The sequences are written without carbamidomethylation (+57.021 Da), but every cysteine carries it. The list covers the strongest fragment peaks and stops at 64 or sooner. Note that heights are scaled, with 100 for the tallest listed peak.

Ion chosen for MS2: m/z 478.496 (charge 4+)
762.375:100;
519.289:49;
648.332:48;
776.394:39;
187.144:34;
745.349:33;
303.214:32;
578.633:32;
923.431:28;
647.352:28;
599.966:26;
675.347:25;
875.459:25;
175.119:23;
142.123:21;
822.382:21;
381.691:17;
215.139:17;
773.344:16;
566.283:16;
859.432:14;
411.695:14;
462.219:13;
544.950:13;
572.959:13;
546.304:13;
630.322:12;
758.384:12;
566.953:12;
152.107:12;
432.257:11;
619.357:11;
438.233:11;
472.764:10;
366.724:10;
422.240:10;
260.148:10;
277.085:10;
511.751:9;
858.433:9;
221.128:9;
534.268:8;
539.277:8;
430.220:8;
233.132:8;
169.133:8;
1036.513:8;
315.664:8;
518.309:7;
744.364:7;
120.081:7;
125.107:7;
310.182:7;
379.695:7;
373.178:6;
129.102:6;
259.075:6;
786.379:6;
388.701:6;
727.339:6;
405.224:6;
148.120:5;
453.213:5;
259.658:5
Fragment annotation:
- y1, 175.119
- y2, 303.214
- y3, 432.257
- y4, 519.289
- y4++, 260.148
- y5, 648.332
- y6, 762.375
- y6++, 381.691
- y7, 875.459
- y7++, 438.233
- y8++, 511.751
- y13+++, 566.283
- y14+++, 599.966
- b2, 215.139
- b4, 518.309
- b4++, 259.658
- b5, 647.352
- b8, 1036.513
- y6-H2O, 744.364
- y6-NH3, 745.349
- y6-NH3++, 373.178
- y7-NH3, 858.433
- b5-NH3, 630.322
- b5-NH3++, 315.664
- a2, 187.144
- a5, 619.357
- internal EM[Oxidation]-H2O, 259.075
- internal EM[Oxidation], 277.085
- internal TFR, 405.224
- internal TFRE, 534.268
- internal FREI, 546.304
- immonium F, 120.081
Proposed peptide: LTFREIEM[Oxidation]INESEKR (prob. 90%) / LTFREEIM[Oxidation]INESEKR (prob. 5%)
Modifications: oxidation on M8
Elemental formula: C81H135N23O28S
Monoisotopic mass: 1909.9568 Da
Source protein: Phosphatidylinositol 3-kinase catalytic subunit type 3 (PIK3C3, Q8NEB9)
Position in protein: 196-210
Taxon: Homo sapiens
Residues whose order the peaks leave open: F3-R4, I6-E7

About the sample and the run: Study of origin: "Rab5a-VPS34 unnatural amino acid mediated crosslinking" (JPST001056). The sample analysed here came from Homo sapiens. Sample details: material: SDS-PAGE gel band of crosslinked product (~126 kDa); treatment: crosslinking with Rab5a(Q79L)-GTP carrying BrCO6K at position 84; crosslinking partner: VPS34 complex II. The protein sample was treated with trypsin for digestion. Acquired on Orbitrap Fusion Lumos.